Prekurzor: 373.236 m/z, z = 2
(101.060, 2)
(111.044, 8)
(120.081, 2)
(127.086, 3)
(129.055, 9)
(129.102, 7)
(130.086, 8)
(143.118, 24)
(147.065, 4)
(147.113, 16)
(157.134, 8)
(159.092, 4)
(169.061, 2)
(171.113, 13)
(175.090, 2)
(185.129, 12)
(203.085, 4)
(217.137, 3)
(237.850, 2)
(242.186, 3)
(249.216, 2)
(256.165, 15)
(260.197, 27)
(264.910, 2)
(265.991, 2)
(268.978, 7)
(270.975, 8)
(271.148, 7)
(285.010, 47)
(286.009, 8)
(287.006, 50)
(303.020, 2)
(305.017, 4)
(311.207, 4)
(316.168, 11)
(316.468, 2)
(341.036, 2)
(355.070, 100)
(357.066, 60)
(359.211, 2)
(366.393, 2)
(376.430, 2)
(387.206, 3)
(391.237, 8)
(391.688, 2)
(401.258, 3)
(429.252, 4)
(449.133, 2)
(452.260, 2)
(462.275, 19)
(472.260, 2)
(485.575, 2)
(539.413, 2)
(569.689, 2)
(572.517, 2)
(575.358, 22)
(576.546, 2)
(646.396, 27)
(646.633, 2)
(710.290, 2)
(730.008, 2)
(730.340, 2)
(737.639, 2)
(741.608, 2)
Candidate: VALAMLK (confidence 0.99)
PTMs: none | Formula: C34H64N8O8S | Intensity explained: 34% | Backbone bonds with an ion: 6 of 6 | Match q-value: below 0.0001 | Observed mass: 744.457 Da | Residues the ladder does not order: none
Peak labels:
| m/z | ion |
|---|---|
| 129.102 | y1-H2O |
| 130.086 | y1-NH3 |
| 143.118 | a2 |
| 147.113 | y1 |
| 171.113 | b2 |
| 242.186 | y2-H2O |
| 256.165 | ALA internal |
| 260.197 | y2 |
| 316.168 | LAM internal |
| 387.206 | ALAM internal |
| 391.237 | y3 |
| 429.252 | LAML internal |
| 462.275 | y4 |
| 575.358 | y5 |
| 646.396 | y6 |

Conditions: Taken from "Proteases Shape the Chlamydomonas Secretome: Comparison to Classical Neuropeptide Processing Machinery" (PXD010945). The sample derives from Chlamydomonas reinhardtii. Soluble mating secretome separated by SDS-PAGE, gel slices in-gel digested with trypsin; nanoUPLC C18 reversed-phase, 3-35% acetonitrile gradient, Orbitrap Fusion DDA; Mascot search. Sample details: material: soluble secretome of mating gametes; extract: SDS-PAGE gel slice, tryptic digest. The peptides come from proteins digested with trypsin. Acquisition instrument: Orbitrap Fusion.